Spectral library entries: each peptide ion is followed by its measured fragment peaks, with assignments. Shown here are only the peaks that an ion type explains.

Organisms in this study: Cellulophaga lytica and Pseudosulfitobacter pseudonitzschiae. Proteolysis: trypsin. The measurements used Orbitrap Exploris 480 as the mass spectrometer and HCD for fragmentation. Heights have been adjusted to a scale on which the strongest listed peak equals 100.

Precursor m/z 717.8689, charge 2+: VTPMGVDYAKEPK
129.102 <56%>[y_1-H2O] 147.113 <21%>[y_1] 173.129 <17%>[a_2]
244.166 <31%>[y_2] 373.208 <91%>[y_3] 501.306 <56%>[y_4]
617.811 <100%>[y_11++] 709.353 <25%>[parent-NH3++] 1006.523 <26%>[y_9]
1234.619 <22%>[y_11]
Est. probability: 99%

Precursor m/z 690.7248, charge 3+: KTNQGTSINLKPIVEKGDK
129.102 <78%>[y_1-H2O] 147.113 <5%>[y_1] 242.186 <5%>[int(LK)]
319.161 <6%>[y_3] 443.256 <12%>[y_8++] 447.257 <8%>[y_4]
507.303 <5%>[y_9++] 567.351 <5%>[int(PIVEK)] 576.301 <6%>[y_5]
584.820 <3%>[b_11-NH3++] 630.322 <3%>[b_6] 648.027 <3%>[y_18+++]
675.369 <8%>[y_6] 684.724 <10%>[parent-H2O+++] 685.052 <19%>[parent-NH3+++]
717.355 <8%>[b_7] 788.458 <4%>[y_7] 799.962 <6%>[y_15++]
812.430 <4%>[b_8-H2O] 830.438 <10%>[b_8] 867.495 <7%>[y_8-H2O]
885.505 <100%>[y_8] 921.012 <7%>[y_17++] 927.453 <4%>[b_9-NH3]
944.480 <21%>[b_9] 962.530 <5%>[b_18++] 971.535 <13%>[y_18++]
1013.595 <7%>[y_9] 1029.570 <3%>[a_10] 1039.557 <4%>[b_10-H2O]
1040.543 <7%>[b_10-NH3] 1057.565 <26%>[b_10] 1185.657 <5%>[b_11]
Est. probability: 99%